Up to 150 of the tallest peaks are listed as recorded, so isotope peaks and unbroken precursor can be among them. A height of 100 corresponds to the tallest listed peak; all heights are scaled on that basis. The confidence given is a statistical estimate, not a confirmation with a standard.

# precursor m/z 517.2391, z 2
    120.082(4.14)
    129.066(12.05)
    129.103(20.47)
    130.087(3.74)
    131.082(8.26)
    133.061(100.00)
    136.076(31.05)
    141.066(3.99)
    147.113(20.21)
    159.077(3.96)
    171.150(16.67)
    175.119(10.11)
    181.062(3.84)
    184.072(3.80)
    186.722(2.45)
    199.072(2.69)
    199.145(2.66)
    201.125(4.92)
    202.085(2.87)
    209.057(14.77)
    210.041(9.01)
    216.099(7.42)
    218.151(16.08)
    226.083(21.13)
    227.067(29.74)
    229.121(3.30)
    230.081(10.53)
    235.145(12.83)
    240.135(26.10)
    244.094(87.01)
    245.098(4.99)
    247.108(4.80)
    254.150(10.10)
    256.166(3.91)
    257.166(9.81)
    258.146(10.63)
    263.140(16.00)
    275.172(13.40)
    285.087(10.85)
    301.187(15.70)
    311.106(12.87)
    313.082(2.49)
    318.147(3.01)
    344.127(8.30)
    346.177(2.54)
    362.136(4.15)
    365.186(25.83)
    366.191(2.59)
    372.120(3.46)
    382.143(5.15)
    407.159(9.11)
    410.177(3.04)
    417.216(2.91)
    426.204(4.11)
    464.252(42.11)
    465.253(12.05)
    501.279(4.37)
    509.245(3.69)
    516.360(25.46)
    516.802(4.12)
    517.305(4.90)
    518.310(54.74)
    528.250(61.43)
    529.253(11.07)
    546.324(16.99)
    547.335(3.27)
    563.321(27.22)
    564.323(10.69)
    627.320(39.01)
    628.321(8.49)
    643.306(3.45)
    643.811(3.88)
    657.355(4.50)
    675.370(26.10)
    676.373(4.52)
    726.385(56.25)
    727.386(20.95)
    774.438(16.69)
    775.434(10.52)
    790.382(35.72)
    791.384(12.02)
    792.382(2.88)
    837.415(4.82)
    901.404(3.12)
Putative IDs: {"DQYVYM[+15.9949]AK": "confident, 99%"}
Formula: C46H68N10O15S
Calculated monoisotopic mass: 1032.4586 Da
Mass error: +4.8 ppm
Matched intensity: 53%
Backbone bonds with an ion: 6 of 7
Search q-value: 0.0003
Peak assignments: 129.103 y1-H2O, 130.087 y1-NH3, 136.076 Imm-Y, 147.113 y1, 201.125 y2-NH3, 216.099 a2, 218.151 y2, 226.083 b2-H2O, 227.067 b2-NH3, 244.094 b2, 245.098 b2 13C, 301.187 y3-CH4SO, 365.186 y3, 366.191 y3 13C, 382.143 internal YM[+15.9949]A, 407.159 b3, 410.177 internal VYM[+15.9949], 426.204 internal YVY, 464.252 y4-CH4SO, 465.253 y4-CH4SO 13C, 528.250 y4, 529.253 y4 13C, 563.321 y5-CH4SO, 564.323 y5-CH4SO 13C, 627.320 y5, 628.321 y5 13C, 726.385 y6-CH4SO, 727.386 y6-CH4SO 13C, 790.382 y6, 791.384 y6 13C, 792.382 y6 13C2

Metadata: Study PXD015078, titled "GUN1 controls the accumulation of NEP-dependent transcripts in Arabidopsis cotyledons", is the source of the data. Sampled organism(s): Arabidopsis thaliana. Proteins were subjected to digestion with trypsin. Source instrument: Q Exactive.